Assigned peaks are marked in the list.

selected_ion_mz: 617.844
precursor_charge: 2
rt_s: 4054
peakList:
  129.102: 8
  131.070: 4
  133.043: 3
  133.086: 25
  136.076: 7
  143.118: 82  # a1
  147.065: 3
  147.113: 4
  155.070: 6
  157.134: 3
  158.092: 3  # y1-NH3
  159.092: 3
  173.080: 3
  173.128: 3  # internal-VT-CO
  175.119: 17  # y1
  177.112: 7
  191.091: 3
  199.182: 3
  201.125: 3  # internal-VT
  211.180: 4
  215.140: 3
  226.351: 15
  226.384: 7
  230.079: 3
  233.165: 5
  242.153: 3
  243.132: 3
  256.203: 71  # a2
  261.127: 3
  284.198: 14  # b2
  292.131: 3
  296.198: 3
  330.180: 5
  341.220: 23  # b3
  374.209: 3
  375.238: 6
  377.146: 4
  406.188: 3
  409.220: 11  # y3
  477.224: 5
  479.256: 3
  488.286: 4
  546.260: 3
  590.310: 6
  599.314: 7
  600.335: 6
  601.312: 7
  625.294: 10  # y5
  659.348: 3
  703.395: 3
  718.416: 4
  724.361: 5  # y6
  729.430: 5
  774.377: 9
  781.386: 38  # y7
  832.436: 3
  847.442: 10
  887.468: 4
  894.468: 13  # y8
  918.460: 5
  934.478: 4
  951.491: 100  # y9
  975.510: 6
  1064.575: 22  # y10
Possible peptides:
* (+57.02)-LLGLGVTDFSR (likely)

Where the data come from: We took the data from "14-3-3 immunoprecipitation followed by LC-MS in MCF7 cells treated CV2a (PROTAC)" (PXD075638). Organism: Homo sapiens. The study tests whether a molecular glue-based PROTAC (CV2a), linking a 14-3-3/ERα stabilizer to a VHL ligand, stabilizes the 14-3-3/ERα complex in cells. MCF7 cells were treated with vehicle (DMSO) or 10 µM CV2a for 6 or 24 h, and endogenous 14-3-3 was immunoprecipitated and its interactors were profiled by label-free LC-MS/MS. Conditions of this sample: strain: MCF7; material: cells; extract: pan-14-3-3 immunoprecipitation. Digest: trypsin. Mass spectrometer: Orbitrap Exploris 480. Fragmentation method: HCD.